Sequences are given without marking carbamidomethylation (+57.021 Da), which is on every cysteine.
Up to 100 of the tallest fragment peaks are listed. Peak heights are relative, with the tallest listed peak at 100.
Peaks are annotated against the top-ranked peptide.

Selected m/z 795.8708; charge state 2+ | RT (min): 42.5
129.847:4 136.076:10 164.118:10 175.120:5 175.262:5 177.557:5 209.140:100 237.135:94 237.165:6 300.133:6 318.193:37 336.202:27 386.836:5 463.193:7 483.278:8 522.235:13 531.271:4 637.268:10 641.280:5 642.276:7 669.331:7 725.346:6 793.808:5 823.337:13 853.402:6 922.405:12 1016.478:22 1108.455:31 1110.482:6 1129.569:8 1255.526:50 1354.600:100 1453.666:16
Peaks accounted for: 175.120 (y1); 209.140 (a2); 237.135 (b2); 318.193 (b3-H2O); 336.202 (b3); 483.278 (b4); 522.235 (y4); 637.268 (y5); 669.331 (b6); 823.337 (y7); 922.405 (y8); 1108.455 (y10); 1255.526 (y11); 1354.600 (y12); 1453.666 (y13)
ID: HVVFGEVADDESMR (fairly confident)
Modified residues: none
Calculated mass: 1589.7144 Da
Mass error: +7.9 ppm
Cleavages seen: 9 of 13
Measured neutral mass: 1589.727 Da

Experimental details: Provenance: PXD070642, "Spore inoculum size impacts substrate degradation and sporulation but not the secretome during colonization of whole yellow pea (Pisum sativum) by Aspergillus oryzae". Organisms in this study: Lathyrus oleraceus and Aspergillus oryzae RIB40. Sample conditions: material: aqueous extract of colonized pea; time: 7 days; medium: whole yellow pea (solid-state fermentation). The digestion used trypsin. Instrument for these spectra: Orbitrap Exploris 480.